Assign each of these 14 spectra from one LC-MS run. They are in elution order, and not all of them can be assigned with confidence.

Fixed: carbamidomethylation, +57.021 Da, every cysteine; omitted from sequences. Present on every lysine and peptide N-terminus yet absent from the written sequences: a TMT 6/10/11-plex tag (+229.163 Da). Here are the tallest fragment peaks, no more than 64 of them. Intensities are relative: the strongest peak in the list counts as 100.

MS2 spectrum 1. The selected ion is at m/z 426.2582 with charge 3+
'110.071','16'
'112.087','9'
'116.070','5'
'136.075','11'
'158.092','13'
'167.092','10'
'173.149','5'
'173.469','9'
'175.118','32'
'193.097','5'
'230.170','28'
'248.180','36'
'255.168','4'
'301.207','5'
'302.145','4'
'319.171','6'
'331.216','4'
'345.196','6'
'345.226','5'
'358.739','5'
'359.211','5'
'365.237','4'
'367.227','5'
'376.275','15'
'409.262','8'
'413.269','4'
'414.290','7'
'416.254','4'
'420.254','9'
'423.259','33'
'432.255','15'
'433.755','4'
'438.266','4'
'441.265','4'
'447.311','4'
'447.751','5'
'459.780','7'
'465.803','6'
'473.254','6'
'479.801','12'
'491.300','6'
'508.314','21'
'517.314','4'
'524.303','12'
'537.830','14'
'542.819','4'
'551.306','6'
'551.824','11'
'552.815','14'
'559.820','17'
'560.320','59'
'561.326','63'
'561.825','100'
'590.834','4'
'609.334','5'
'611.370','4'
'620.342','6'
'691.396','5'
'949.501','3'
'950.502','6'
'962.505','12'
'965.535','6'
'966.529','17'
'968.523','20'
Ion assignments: {"y1 +R": 175.12, "y3 +GS": 319.17, "y4 +I": 432.26, "y6^2 +KE": 459.78, "b1 +E": 359.21, "b2^2 +K": 358.74, "b3^2 +E": 423.26, "b4^2 +I": 479.80, "b5^2 +G": 508.31, "b6^2 +S": 551.82, "y1-NH3": 158.09, "y3-NH3": 302.15, "b6-H2O^2": 542.82, "a1": 331.22, "prec-H2O^3": 420.25, "imm(R-NH3)": 112.09, "cleaved tag": 230.17}
Top candidate: EKEIGSR
P(correct): 85%
Close rivals: n/a
Modifications: only the fixed ones
Theoretical neutral mass: 1275.7552 Da
Intensity explained: 27%
Precursor neutral mass: 1275.753 Da

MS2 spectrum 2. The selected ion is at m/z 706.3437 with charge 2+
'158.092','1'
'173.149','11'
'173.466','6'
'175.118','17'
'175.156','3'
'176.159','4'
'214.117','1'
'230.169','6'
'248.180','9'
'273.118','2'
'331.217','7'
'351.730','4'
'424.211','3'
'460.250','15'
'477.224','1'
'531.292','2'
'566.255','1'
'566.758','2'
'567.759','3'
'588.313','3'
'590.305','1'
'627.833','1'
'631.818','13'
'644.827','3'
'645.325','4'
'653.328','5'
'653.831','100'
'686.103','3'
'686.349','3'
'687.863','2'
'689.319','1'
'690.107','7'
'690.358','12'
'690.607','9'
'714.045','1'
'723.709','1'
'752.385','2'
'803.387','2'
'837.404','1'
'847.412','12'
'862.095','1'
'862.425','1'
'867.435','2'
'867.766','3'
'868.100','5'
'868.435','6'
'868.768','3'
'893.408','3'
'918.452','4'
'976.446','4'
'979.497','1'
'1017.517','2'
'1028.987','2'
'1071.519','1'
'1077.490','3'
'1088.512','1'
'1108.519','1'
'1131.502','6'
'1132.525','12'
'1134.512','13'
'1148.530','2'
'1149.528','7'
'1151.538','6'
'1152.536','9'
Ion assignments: -
Top candidate: unknown
Precursor neutral mass: 1410.673 Da

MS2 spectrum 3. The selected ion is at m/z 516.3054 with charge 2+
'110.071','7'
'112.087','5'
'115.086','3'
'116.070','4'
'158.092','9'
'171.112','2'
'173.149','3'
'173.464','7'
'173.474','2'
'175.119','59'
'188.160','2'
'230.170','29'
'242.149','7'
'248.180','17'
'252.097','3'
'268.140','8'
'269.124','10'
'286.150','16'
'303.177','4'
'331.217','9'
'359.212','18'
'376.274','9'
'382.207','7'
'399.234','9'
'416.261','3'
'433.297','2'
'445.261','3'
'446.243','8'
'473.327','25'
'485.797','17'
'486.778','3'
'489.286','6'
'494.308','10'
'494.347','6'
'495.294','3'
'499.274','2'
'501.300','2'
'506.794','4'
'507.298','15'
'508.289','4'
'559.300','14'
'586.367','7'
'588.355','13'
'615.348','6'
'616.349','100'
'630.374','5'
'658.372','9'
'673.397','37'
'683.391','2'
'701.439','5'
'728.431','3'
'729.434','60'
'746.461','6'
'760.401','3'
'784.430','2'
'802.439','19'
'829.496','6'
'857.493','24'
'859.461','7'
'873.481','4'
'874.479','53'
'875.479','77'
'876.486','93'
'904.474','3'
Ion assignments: {"y1 +R": 175.12, "y2 +Q": 303.18, "y3 +L": 416.26, "y5 +AV": 586.37, "y6 +S": 673.40, "b1 +E": 359.21, "b2 +S": 446.24, "b4 +AV": 616.35, "b5 +L": 729.43, "b6 +Q": 857.49, "y1-NH3": 158.09, "y2-NH3": 286.15, "y3-NH3": 399.23, "b3-H2O": 499.27, "a1": 331.22, "a3": 489.29, "a4": 588.36, "a5": 701.44, "a6": 829.50, "prec-H2O^2": 507.30, "int. AV": 171.11, "int. LQ": 242.15, "imm(R-NH3)": 112.09, "cleaved tag": 230.17}
Top candidate: ESAVLQR
P(correct): 65%
Close rivals: n/a
Precursor neutral mass: 1030.596 Da

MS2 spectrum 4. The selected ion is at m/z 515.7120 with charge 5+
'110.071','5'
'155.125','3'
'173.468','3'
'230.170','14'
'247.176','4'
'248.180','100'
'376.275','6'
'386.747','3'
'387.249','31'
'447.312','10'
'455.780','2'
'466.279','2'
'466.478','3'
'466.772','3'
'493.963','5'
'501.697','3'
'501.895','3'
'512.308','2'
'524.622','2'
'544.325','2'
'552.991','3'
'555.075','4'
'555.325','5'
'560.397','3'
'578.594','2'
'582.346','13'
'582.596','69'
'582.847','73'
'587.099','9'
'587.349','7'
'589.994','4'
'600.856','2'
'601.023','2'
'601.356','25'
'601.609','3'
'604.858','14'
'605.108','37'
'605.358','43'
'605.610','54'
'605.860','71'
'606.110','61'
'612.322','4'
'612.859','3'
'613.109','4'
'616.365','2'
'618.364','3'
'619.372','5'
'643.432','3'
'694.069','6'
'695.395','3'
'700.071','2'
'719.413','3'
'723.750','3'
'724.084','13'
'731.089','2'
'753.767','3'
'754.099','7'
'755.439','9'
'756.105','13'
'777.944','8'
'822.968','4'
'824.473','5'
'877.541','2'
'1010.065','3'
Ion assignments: -
Top candidate: unknown
Precursor neutral mass: 2573.524 Da

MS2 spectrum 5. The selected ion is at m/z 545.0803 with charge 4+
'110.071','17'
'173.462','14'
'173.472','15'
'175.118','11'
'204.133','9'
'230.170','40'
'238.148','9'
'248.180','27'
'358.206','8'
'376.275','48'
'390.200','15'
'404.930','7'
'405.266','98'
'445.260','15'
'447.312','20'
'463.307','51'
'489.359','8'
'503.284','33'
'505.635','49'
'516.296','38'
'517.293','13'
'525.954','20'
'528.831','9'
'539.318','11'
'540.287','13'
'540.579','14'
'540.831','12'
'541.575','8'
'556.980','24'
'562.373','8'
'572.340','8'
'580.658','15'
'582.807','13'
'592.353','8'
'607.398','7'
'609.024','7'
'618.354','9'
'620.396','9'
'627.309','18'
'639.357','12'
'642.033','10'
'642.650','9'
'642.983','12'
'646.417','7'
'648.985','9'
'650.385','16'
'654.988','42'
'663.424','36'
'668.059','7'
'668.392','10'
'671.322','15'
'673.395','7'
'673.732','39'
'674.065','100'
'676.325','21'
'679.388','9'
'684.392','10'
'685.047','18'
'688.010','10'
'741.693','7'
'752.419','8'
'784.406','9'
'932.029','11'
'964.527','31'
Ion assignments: {"y1 +K": 376.28, "y2 +S": 463.31, "y3 +V": 562.37, "y4 +T": 663.42, "y6 +WD": 964.53, "b5^2": 607.40, "b5^3": 405.27, "b7^3 +WD": 505.64, "b8^3 +T": 539.32, "b9^3 +V": 572.34, "prec-H2O^4": 540.58, "prec-NH3^4": 540.83, "cleaved tag": 230.17}
Top candidate: KGPKDWDTVSK
P(correct): 65%
Close rivals: n/a
Precursor neutral mass: 2176.292 Da

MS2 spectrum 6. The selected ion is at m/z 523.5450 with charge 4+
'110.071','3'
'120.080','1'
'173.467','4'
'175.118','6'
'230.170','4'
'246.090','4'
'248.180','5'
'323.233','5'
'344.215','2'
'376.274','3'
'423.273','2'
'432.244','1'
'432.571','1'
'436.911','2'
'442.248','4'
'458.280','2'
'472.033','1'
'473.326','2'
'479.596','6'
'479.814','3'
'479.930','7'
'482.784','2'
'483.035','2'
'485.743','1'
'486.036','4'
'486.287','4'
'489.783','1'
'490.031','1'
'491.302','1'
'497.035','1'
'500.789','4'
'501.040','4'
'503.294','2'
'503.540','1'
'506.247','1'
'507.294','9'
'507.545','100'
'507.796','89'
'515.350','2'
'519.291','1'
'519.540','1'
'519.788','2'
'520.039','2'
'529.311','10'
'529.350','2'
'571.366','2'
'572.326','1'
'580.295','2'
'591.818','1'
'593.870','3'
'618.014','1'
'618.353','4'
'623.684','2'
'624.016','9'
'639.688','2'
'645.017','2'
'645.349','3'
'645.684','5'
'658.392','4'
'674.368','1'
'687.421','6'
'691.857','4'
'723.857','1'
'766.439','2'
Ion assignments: {"y1 +R": 175.12, "y3^2 +LK": 323.23, "y5^2 +AE": 423.27, "y6^2 +L": 479.81, "y7^2 +V": 529.35, "y8^2 +E": 593.87, "y9^2 +E": 658.39, "y10^3 +R": 491.30, "y11^3 +N": 529.31, "y12^3 +E": 572.33, "b2 +M[Oxidation]E": 506.25, "b10^2": 723.86, "b12^3 +LK": 639.69, "y2-NH3": 515.35, "b2-CH4SO": 442.25, "prec-CH4SO^4": 507.55, "prec-NH3^4": 519.29, "cleaved tag": 230.17, "prec-CH4SO^4+i": 507.80, "prec-NH3^4+i": 519.54, "prec-NH3^4+2i": 519.79, "prec-NH3^4+3i": 520.04}
Top candidate: M[Oxidation]ENREEVLAELKR
P(correct): 90%
Close rivals: n/a
Modifications: oxidation on M1
Theoretical neutral mass: 2090.1560 Da
Intensity explained: 66%
Precursor neutral mass: 2090.151 Da

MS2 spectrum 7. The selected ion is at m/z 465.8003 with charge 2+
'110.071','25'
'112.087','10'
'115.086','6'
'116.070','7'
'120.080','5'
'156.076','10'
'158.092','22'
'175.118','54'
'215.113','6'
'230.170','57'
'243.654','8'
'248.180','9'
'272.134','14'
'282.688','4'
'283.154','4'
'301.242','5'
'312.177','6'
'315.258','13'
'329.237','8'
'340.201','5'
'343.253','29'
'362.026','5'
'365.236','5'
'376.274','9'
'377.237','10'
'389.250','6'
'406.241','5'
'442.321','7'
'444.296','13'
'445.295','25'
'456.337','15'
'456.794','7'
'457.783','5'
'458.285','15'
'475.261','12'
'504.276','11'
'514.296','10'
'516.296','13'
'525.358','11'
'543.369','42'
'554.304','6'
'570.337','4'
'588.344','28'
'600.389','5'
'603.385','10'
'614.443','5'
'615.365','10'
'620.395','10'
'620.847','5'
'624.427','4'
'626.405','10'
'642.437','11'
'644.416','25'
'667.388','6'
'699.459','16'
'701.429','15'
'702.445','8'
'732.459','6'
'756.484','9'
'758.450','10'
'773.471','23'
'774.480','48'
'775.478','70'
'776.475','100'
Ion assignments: {"y1 +R": 175.12, "y5": 475.26, "y6 +I": 588.34, "b1 +L": 343.25, "b2 +I": 456.34, "b3 +S": 543.37, "b4 +V": 642.44, "b5 +G": 699.46, "b6 +G": 756.48, "y1-NH3": 158.09, "y2-NH3": 215.11, "y3-NH3": 272.13, "y6-H2O": 570.34, "b3-H2O": 525.36, "b4-H2O": 624.43, "a1": 315.26, "a4": 614.44, "prec-H2O^2": 456.79, "imm(R-NH3)": 112.09, "cleaved tag": 230.17}
Top candidate: LISVGGR
P(correct): 90%
Close rivals: n/a
Modifications: only the fixed ones
Theoretical neutral mass: 929.5861 Da
Intensity explained: 38%
Precursor neutral mass: 929.586 Da

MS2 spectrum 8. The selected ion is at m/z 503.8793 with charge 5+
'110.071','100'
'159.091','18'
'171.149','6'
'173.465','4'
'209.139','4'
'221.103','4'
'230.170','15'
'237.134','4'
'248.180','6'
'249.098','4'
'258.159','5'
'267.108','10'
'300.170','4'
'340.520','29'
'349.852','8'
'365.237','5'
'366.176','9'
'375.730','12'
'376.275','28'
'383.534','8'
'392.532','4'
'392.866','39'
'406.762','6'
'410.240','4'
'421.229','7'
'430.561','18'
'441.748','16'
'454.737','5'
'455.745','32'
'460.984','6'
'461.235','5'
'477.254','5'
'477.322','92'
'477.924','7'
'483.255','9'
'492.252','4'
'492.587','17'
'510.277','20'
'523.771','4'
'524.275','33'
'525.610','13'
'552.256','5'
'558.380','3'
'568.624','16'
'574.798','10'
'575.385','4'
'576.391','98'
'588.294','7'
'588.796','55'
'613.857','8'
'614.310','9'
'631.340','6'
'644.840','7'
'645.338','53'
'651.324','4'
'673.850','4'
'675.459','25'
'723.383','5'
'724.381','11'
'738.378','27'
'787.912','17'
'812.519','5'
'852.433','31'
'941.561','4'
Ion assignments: -
Top candidate: not identified
Precursor neutral mass: 2514.360 Da

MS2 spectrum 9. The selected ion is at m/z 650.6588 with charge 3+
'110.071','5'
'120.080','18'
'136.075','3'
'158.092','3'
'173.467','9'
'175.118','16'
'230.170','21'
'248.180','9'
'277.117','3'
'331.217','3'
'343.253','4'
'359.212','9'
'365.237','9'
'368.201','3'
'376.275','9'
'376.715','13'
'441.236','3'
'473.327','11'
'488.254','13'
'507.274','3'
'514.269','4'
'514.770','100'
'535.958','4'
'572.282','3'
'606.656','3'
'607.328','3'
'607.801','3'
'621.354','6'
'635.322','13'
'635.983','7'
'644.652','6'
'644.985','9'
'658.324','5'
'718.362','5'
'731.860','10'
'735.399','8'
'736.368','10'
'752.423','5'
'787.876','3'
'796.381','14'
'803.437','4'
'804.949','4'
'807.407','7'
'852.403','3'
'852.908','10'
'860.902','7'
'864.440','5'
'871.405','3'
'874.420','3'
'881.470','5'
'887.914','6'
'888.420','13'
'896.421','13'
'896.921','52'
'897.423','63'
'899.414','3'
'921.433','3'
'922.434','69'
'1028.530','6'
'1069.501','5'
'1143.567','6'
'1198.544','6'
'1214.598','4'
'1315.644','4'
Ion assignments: -
Top candidate: no peptide assigned
Precursor neutral mass: 1948.955 Da

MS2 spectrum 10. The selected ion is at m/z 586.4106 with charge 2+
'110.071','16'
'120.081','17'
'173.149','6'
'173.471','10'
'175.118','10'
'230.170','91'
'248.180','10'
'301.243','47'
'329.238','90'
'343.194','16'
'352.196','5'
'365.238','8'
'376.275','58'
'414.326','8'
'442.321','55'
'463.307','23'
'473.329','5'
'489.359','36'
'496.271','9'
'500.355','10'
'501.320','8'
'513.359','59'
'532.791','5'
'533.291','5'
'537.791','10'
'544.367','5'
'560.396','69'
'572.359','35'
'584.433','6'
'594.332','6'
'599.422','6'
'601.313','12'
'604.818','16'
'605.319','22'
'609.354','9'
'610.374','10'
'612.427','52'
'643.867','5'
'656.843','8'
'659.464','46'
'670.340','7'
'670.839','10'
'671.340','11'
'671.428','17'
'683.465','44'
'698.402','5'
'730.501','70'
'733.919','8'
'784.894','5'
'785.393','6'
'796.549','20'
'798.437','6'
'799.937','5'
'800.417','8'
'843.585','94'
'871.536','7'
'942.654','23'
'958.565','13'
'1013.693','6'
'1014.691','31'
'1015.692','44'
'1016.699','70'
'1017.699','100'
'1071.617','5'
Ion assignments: {"y1 +K": 376.28, "y2 +L": 489.36, "y3 +A": 560.40, "y4 +V": 659.46, "y5 +A": 730.50, "y6 +I": 843.59, "b1 +V": 329.24, "b2 +I": 442.32, "b3 +A": 513.36, "b4 +V": 612.43, "b5 +A": 683.47, "b6 +L": 796.55, "a1": 301.24, "a2": 414.33, "a4": 584.43, "cleaved tag": 230.17}
Top candidate: VIAVALK
P(correct): 95%
Close rivals: n/a
Modifications: only the fixed ones
Theoretical neutral mass: 1170.8106 Da
Intensity explained: 55%
Precursor neutral mass: 1170.807 Da

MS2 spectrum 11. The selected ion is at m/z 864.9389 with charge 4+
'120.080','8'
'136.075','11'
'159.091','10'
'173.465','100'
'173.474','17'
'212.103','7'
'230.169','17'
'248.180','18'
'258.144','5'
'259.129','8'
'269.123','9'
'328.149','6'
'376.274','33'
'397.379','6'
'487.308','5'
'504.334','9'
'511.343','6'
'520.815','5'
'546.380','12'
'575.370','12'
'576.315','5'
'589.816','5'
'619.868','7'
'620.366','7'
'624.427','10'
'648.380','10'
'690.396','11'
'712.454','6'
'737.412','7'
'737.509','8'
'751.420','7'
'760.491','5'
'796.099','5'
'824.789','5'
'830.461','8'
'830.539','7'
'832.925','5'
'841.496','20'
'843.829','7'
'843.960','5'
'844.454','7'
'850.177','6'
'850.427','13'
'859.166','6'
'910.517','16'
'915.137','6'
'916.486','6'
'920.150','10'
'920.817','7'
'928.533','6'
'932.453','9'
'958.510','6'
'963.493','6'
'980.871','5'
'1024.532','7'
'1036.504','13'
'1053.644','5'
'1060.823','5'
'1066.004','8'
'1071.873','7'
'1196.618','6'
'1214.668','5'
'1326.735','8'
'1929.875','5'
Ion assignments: -
Top candidate: unidentified
Precursor neutral mass: 3455.726 Da

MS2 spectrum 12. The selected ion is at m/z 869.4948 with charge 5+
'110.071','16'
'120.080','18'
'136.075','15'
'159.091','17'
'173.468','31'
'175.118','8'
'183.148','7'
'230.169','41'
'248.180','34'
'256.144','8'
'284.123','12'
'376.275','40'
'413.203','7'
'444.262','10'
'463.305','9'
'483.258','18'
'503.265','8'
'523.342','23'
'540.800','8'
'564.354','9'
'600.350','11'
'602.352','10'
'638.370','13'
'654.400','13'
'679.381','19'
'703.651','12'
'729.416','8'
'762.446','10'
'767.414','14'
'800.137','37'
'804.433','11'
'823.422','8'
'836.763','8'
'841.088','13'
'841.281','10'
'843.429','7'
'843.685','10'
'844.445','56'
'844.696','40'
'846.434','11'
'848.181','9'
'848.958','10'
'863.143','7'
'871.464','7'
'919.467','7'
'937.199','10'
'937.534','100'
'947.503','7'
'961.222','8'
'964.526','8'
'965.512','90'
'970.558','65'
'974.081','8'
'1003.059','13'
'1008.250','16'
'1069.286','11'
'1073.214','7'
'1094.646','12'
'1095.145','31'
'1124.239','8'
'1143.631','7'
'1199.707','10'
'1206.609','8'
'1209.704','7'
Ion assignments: {"y1 +K": 376.28, "y2 +F": 523.34, "y3 +D": 638.37, "y4 +E": 767.41, "y6 +PT": 965.51, "y6^2": 483.26, "b5": 846.43, "b6^2 +K": 602.35, "b8^2 +PG": 679.38, "b13^3": 729.42, "b14^3 +V": 762.45, "b15^2 +L": 1199.71, "b15^3": 800.14, "b19^3": 937.53, "b20^3 +V": 970.56, "b21^3 +I": 1008.25, "y6-H2O": 947.50, "y16-H2O^2": 964.53, "b11-NH3^2": 848.96, "int. PLSD": 413.20, "imm(H)": 110.07, "imm(F)": 120.08, "imm(W)": 159.09, "cleaved tag": 230.17}
Top candidate: HQVHDKPGWGLKDVLPLSDVIISGVPTEDFK
P(correct): 90%
Close rivals: n/a
Modifications: only the fixed ones
Theoretical neutral mass: 4342.4501 Da
Intensity explained: 54%
Precursor neutral mass: 4342.438 Da

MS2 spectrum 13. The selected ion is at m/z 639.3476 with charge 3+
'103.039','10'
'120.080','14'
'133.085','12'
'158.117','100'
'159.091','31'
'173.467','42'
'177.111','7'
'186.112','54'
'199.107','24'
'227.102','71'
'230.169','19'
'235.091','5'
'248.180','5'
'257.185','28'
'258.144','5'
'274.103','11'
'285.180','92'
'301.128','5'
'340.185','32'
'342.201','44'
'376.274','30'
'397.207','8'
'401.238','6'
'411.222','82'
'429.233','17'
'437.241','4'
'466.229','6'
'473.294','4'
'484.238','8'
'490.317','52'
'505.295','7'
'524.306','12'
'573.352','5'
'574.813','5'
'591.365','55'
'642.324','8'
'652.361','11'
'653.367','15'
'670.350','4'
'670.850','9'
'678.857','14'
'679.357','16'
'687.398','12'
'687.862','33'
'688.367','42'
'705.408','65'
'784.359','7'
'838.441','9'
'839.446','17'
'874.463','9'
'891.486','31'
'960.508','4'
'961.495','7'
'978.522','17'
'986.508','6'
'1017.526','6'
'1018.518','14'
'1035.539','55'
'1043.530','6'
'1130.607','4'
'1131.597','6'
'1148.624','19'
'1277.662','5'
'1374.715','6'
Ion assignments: -
Top candidate: no confident match
Precursor neutral mass: 1915.021 Da

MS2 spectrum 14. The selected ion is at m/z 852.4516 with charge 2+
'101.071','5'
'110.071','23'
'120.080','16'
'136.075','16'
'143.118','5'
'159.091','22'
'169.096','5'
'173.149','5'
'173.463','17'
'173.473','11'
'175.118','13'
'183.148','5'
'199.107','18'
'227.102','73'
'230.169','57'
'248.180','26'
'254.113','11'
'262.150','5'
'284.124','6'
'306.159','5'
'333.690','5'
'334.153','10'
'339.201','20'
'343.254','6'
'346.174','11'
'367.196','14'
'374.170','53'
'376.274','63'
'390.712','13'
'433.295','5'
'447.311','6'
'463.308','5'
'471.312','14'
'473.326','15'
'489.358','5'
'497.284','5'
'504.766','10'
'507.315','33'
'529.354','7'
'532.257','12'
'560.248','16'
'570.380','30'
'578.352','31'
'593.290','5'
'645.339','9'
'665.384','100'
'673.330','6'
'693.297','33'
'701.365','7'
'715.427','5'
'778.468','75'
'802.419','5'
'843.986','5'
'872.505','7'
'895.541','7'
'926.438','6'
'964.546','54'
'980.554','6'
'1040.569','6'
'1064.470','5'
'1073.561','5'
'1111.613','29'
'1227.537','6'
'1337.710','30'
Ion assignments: -
Top candidate: unidentified
Precursor neutral mass: 1702.889 Da

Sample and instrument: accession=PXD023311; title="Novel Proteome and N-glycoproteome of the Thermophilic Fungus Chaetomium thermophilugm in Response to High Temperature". The sample derives from Thermochaetoides thermophila. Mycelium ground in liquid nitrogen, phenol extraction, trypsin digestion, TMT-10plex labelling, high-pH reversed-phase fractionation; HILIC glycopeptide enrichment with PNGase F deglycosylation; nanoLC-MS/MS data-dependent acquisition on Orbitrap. Conditions of this sample: strain: CGMCC 3.17990; material: mycelium; medium: CCM medium; time: 3 days growth; temperature: 30, 50 and 55 °C mixed in one TMT set; fraction: 14. The sample was digested using trypsin. The peptide ions were fragmented by HCD; the mass spectrometer was Q Exactive Plus.